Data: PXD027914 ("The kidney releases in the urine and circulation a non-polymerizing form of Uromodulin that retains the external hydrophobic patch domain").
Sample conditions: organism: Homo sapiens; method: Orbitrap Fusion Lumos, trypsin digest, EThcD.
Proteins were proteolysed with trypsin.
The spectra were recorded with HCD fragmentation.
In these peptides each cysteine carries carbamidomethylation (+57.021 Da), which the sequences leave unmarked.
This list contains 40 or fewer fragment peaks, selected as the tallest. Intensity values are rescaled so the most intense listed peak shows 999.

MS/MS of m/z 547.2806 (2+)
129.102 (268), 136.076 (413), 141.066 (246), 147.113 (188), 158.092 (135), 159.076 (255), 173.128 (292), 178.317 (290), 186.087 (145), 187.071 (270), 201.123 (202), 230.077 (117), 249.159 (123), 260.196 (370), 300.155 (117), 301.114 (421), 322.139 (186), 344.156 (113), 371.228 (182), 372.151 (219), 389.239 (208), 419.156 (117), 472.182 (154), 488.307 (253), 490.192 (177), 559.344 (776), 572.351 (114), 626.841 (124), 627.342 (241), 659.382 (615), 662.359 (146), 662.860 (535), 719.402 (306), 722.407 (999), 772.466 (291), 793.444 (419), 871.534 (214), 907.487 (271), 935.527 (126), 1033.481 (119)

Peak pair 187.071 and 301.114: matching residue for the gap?
gap=114.043; residue=asparagine (N); residue mass=114.043

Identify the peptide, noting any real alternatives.
1. ADNAYAVELK, 99%

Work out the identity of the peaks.
- 129.102: y1-H2O
- 136.076: Y immonium
- 147.113: y1
- 158.092: NA-CO internal
- 159.076: a2
- 186.087: NA internal
- 187.071: b2
- 230.077: DN internal
- 260.196: y2
- 300.155: AVE internal
- 301.114: b3
- 344.156: a4
- 371.228: y3-H2O
- 372.151: b4
- 389.239: y3
- 488.307: y4
- 559.344: y5
- 722.407: y6
- 793.444: y7
- 907.487: y8

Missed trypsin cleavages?
No.

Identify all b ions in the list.
b2, b3 and b4.